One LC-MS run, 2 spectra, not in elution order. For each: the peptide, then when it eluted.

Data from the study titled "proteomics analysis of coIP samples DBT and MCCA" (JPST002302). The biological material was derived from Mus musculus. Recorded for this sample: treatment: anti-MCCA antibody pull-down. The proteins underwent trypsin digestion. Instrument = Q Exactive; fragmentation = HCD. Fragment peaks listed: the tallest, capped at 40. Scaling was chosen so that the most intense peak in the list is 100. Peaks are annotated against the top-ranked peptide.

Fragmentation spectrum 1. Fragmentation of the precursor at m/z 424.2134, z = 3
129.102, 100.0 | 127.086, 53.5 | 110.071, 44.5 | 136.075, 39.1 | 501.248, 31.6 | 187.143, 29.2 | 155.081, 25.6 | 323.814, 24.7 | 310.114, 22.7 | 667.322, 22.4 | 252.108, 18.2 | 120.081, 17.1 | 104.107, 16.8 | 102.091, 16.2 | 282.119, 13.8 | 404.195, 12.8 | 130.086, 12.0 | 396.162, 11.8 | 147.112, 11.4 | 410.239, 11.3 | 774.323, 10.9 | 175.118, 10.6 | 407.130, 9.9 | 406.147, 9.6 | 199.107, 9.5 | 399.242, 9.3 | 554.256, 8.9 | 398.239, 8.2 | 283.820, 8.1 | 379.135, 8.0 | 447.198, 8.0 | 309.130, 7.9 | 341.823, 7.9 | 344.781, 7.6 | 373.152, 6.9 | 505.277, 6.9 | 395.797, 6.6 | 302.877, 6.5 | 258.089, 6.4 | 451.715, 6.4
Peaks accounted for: y1 = 147.112, y3 = 404.195, y4 = 501.248, y6 = 774.323, y7 2+ = 451.715, b2 = 155.081, y1-H2O = 129.102, y1-NH3 = 130.086, b10-NH3 2+ = 554.256, a2 = 127.086
First choice: GPTIKP(ox)C(cam)PPC(cam)K (probable, 90%)
RT (min): 8.2

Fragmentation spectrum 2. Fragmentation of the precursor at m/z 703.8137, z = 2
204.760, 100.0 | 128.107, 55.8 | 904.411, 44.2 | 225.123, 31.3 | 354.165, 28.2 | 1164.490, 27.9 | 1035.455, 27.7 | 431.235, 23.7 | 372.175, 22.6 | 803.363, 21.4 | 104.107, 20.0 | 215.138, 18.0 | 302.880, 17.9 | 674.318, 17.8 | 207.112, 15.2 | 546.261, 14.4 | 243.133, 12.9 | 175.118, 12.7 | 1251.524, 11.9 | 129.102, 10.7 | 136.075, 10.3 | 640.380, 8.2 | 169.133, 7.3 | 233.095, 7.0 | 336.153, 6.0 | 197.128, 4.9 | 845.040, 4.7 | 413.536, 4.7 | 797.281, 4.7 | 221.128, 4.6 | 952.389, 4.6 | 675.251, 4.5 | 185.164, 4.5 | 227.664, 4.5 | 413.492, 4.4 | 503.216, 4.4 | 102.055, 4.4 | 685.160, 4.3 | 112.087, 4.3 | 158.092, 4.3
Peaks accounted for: y1 = 175.118, y3 = 431.235, y4 = 546.261, y5 = 674.318, y6 = 803.363, y7 = 904.411, y8 = 1035.455, y9 = 1164.490, y10 = 1251.524, b2 = 243.133, b3 = 372.175, b4 = 503.216, y1-NH3 = 158.092, b2-H2O = 225.123, b3-H2O = 354.165, a1 = 128.107, a2 = 215.138, internal-MT = 233.095, Imm-E = 102.055, Imm-R-NH3 = 112.087
First choice: (ac)-LSEMTEQDQQR (probable, 85%)
RT (min): 12.5